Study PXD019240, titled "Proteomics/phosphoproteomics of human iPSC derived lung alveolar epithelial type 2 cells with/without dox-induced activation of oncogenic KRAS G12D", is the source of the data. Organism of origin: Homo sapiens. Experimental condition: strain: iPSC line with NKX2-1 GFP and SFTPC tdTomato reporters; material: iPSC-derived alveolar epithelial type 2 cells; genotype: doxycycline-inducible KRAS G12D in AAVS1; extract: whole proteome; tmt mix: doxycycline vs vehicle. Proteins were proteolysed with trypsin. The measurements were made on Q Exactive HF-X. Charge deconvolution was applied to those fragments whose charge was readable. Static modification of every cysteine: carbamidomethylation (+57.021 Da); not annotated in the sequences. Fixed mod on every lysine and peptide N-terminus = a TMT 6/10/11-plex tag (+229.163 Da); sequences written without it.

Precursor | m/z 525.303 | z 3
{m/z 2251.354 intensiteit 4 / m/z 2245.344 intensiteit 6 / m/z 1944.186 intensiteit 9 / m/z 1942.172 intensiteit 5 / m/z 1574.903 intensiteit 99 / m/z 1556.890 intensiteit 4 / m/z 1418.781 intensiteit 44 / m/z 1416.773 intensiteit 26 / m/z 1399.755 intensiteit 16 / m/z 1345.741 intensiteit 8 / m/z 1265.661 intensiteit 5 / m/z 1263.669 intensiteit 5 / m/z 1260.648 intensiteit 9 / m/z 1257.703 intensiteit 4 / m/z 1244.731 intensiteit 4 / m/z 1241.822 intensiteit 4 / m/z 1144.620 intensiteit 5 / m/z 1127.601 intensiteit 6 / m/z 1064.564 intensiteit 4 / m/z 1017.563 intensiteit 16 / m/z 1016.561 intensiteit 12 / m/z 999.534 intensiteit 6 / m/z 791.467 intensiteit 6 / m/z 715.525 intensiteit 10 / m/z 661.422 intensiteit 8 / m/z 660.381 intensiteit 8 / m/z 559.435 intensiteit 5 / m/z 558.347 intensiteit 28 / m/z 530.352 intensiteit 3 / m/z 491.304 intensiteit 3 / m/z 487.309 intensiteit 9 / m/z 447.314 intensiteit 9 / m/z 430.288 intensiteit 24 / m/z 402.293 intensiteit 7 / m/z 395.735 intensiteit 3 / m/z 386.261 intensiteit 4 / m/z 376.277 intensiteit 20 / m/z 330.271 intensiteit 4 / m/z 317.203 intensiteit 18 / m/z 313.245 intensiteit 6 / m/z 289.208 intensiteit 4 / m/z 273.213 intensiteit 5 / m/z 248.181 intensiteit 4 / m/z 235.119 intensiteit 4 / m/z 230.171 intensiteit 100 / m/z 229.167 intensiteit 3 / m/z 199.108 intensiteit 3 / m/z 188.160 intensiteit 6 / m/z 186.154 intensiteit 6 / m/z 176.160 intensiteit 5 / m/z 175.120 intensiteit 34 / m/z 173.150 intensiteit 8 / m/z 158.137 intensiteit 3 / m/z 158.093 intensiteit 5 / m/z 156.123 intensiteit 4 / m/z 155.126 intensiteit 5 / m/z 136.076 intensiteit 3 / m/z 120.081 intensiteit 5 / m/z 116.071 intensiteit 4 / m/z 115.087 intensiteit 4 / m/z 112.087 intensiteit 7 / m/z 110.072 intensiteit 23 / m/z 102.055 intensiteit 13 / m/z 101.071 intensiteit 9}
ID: SIQPEEKER [99%]
PTMs: only the fixed ones
Formula: C62[13C]8H118N16[15N]2O22
Monoisotopic mass: 1572.8877 Da
Share of listed intensity explained: 40%
Source protein: L-aminoadipate-semialdehyde dehydrogenase-phosphopantetheinyl transferase (AASDHPPT, Q9NRN7)
Location: 39-47
Taxon: Homo sapiens
Residues the ladder does not order: P4-E5, K7-E8
Fragment matches: 230.171 is whole tag | 175.120 is y1 | 558.347 is b3 | 430.288 is b2 | 317.203 is b1 | 102.055 is immonium E | 1016.561 is y6 | 101.071 is immonium Q | 661.422 is y3 | 402.293 is a2 | 112.087 is immonium R-NH3 | 999.534 is y6-NH3 | 1127.601 is y7-NH3 | 158.093 is y1-NH3 | 1144.620 is y7 | 289.208 is a1 | 1257.703 is y8 | 395.735 is y4²⁺ | 530.352 is a3